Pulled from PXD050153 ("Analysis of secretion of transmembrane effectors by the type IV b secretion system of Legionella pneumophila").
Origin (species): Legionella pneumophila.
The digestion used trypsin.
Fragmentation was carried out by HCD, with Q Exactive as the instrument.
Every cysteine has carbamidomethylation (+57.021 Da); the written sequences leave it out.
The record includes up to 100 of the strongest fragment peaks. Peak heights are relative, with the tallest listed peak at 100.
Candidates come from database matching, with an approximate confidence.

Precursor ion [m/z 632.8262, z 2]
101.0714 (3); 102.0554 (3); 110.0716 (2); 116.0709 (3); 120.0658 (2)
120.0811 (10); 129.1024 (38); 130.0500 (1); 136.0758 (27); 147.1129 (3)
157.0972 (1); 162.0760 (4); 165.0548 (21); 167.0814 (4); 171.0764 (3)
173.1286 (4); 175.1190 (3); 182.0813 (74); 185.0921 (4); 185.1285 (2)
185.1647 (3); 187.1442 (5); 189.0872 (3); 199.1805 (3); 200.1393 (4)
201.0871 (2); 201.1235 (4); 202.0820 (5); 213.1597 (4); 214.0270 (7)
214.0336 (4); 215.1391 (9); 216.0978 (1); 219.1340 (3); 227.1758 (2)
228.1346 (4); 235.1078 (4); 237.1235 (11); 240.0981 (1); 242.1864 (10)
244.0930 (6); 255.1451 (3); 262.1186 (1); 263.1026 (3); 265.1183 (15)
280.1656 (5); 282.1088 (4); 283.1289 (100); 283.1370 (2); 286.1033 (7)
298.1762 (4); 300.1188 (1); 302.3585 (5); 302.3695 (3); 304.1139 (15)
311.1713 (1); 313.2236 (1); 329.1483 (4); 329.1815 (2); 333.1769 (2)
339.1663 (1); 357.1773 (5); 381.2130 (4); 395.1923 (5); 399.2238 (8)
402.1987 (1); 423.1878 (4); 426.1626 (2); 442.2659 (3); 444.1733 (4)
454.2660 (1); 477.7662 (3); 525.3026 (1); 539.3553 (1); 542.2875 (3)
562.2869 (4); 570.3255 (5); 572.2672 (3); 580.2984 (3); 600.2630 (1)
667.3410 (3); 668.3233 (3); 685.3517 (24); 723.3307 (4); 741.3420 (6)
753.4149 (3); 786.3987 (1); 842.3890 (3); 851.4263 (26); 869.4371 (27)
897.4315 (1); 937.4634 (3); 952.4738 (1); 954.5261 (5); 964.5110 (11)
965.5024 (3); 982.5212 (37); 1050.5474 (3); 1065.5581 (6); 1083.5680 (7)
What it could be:
#1 LKAEQDPSITY [0.98]
Chemical formula: C56H89N13O20
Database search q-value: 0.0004
Cleavage: one end was not made by the enzyme
Residues the ladder does not order: L1-K2, P7-S8
Fragment assignments: immonium Q = 101.07; immonium E = 102.06; immonium Y = 136.08; PS-CO internal = 157.10; PS-H2O internal = 167.08; SI-CO internal = 173.13; y1 = 182.08; PS internal = 185.09; IT-CO internal = 187.14; KA internal = 200.14; AE internal = 201.09; SI internal = 201.12; IT internal = 215.14; QD-CO internal = 216.10; b2 = 242.19; QD internal = 244.09; y2-H2O = 265.12; PSI-H2O internal = 280.17; DPS-H2O internal = 282.11; y2 = 283.13; PSI internal = 298.18; DPS internal = 300.12; KAE-H2O internal = 311.17; b3 = 313.22; AEQ internal = 329.15; KAE internal = 329.18; PSIT internal = 399.22; b4 = 442.27; AEQD internal = 444.17; b10++ = 542.29; y5-H2O = 562.29; b5 = 570.33; y5 = 580.30; b6-H2O = 667.34; b6-NH3 = 668.32; b6 = 685.35; b8-H2O = 851.43; b8 = 869.44; a9 = 954.53; b9-H2O = 964.51; b9-NH3 = 965.50; b9 = 982.52; b10-H2O = 1065.56; b10 = 1083.57